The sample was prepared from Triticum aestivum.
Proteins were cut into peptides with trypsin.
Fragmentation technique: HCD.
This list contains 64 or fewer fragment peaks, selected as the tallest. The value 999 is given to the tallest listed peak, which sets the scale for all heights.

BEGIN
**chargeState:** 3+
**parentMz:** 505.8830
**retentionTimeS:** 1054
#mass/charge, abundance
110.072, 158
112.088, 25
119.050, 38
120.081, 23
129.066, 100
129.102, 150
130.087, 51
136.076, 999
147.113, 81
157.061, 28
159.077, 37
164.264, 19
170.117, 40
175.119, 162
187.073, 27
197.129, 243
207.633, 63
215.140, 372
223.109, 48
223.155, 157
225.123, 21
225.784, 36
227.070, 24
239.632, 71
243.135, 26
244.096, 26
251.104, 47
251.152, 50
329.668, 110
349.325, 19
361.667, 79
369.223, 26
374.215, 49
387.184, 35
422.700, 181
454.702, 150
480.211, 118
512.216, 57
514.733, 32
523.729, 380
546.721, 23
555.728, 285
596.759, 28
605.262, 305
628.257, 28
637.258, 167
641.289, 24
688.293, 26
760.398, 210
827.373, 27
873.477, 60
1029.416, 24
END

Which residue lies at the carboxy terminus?
R = arginine.

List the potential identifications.
EIYSDADEDM[Oxidation]RR
Estimated probability: 99%

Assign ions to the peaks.
* 112.088 = R-NH3 immonium
* 136.076 = Y immonium
* 159.077 = internal-DA-CO
* 175.119 = y1
* 187.073 = internal-DA
* 207.633 = y3-CH4SO 2+
* 215.140 = a2
* 223.109 = internal-YS-CO
* 225.123 = b2-H2O
* 239.632 = y3 2+
* 243.135 = b2
* 251.104 = internal-YS
* 329.668 = y5-CH4SO 2+
* 361.667 = y5 2+
* 422.700 = y7-CH4SO 2+
* 454.702 = y7 2+
* 480.211 = y8-CH4SO 2+
* 512.216 = y8 2+
* 523.729 = y9-CH4SO 2+
* 546.721 = y9-H2O 2+
* 555.728 = y9 2+
* 605.262 = y10-CH4SO 2+
* 628.257 = y10-H2O 2+
* 637.258 = y10 2+

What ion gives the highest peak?
m/z: 136.076 | Ion: Y immonium | Description: the immonium ion of tyrosine